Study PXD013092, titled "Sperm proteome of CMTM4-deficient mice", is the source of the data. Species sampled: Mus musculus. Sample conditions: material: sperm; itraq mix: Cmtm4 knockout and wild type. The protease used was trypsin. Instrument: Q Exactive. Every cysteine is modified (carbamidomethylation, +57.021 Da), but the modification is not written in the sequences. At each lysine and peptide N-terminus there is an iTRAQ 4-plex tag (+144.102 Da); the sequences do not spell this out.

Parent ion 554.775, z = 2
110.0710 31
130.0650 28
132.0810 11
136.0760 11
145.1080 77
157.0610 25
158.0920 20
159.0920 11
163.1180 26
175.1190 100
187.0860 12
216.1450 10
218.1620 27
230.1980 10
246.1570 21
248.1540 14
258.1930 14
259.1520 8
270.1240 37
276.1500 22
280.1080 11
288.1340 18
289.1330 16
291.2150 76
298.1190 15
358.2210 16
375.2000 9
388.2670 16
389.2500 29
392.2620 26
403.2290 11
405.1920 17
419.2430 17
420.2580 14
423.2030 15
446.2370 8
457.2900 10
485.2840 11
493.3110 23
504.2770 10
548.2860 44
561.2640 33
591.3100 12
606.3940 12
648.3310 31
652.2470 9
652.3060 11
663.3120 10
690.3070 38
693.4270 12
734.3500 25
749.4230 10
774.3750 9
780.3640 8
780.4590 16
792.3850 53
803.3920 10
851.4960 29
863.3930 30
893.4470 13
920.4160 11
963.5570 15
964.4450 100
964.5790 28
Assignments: {"175.1190": "y1", "419.2430": "y3", "548.2860": "y4", "663.3120": "y5", "734.3500": "y6", "863.3930": "y7", "246.1570": "b1", "375.2000": "b2", "446.2370": "b3", "561.2640": "b4", "690.3070": "b5", "803.3920": "b6", "158.0920": "y1-NH3", "289.1330": "y2-NH3", "218.1620": "a1", "145.1080": "tag ion"}
Proposed sequence: TEADELMR
Estimated confidence: 99%
Elemental formula: C42[13C]3H77N12[15N]O17S
Protein's organism: Mus musculus
Measured neutral mass: 1107.535 Da